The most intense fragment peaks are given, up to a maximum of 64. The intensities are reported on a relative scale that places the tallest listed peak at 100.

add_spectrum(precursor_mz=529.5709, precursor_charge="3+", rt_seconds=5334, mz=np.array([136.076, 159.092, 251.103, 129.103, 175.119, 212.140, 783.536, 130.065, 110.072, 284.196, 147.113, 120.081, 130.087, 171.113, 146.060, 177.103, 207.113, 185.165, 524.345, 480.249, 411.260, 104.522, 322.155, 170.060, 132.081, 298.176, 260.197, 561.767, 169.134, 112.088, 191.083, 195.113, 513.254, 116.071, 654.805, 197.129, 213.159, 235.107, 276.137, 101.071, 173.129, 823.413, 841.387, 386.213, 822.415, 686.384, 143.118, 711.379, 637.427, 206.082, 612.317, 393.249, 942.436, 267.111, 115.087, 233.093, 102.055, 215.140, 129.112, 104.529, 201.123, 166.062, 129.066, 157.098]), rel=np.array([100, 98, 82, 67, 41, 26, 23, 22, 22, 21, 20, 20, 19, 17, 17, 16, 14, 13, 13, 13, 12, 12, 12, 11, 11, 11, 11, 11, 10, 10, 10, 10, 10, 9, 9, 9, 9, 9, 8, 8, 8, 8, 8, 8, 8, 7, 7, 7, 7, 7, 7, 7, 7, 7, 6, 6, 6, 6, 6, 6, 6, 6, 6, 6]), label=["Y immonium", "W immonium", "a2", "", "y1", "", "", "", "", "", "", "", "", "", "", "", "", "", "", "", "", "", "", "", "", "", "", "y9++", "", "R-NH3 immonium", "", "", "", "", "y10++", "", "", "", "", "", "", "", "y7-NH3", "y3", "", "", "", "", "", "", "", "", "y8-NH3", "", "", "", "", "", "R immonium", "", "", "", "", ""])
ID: DYWYTSDRNPNR
Probability: 0.90
Formula: C69H95N21O23 | Monoisotopic mass: 1585.6910 Da | Precursor error: -0.1 ppm | Matched intensity: 37% | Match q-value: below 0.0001 | From protein: TldD/PmbA family protein (L490_4180, A0ABR4RII5) | Protein positions: 204-215 | Organism: Bordetella bronchiseptica | Measured neutral mass: 1585.691 Da

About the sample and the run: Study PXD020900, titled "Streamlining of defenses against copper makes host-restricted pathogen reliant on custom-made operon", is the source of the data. Material from Bordetella bronchiseptica was analysed. Protein digestion was performed with trypsin. Instrument used: Q Exactive.